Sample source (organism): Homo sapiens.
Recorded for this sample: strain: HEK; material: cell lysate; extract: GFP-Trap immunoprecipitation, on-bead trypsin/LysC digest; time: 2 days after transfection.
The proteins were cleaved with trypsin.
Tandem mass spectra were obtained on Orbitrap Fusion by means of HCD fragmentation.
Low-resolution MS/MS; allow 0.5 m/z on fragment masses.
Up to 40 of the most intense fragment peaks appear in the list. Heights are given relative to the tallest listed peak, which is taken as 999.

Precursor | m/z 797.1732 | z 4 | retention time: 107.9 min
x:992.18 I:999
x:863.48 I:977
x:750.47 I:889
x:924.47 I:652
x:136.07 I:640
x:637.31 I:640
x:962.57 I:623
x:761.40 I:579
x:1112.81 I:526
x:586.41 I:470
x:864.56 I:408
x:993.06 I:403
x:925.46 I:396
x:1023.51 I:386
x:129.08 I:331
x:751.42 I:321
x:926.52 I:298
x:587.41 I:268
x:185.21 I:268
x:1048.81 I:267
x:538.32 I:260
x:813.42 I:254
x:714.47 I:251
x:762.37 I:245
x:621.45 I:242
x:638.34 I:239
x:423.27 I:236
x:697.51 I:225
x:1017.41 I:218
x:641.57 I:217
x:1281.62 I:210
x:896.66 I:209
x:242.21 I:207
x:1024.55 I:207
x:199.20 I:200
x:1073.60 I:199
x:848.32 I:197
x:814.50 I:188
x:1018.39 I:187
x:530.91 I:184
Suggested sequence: NRFTELYVEELESKEDLQVLIVDYLK
Conf.: 99%
Other contenders: none in contention
Formula: C145H229N33O47 | Monoisotopic mass: 3184.6544 Da | Precursor error: +2.9 ppm | Matched intensity: 74% | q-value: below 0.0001 | From protein: Midasin (MDN1, Q9NU22) | Position in protein: 900-925 | Observed mass: 3184.664 Da | Order not fixed by the main ion series: N1-L6, E12-D16, Y24-K26
Marked peaks:
x:992.18 I:999 ann:b16^2
x:863.48 I:977 ann:y7
x:750.47 I:889 ann:y6
x:924.47 I:652 ann:b7
x:136.07 I:640 ann:imm(Y)
x:637.31 I:640 ann:y5
x:962.57 I:623 ann:y8
x:761.40 I:579 ann:b6
x:1112.81 I:526 ann:b18^2
x:586.41 I:470 ann:unknown
x:864.56 I:408 ann:y7 13C
x:993.06 I:403 ann:unknown
x:925.46 I:396 ann:b7 13C
x:1023.51 I:386 ann:b8
x:129.08 I:331 ann:y1-18
x:751.42 I:321 ann:y6 13C
x:926.52 I:298 ann:unknown
x:587.41 I:268 ann:unknown
x:185.21 I:268 ann:unknown
x:1048.81 I:267 ann:b17^2
x:538.32 I:260 ann:y4
x:813.42 I:254 ann:unknown
x:714.47 I:251 ann:unknown
x:762.37 I:245 ann:unknown
x:621.45 I:242 ann:unknown
x:638.34 I:239 ann:y5 13C
x:423.27 I:236 ann:y3
x:697.51 I:225 ann:unknown
x:1017.41 I:218 ann:y17^2
x:641.57 I:217 ann:b10^2
x:1281.62 I:210 ann:b10
x:896.66 I:209 ann:y15^2
x:242.21 I:207 ann:y2-18
x:1024.55 I:207 ann:b8 13C
x:199.20 I:200 ann:unknown
x:1073.60 I:199 ann:y9-17 or y18-17^2
x:848.32 I:197 ann:unknown
x:814.50 I:188 ann:unknown
x:1018.39 I:187 ann:unknown
x:530.91 I:184 ann:unknown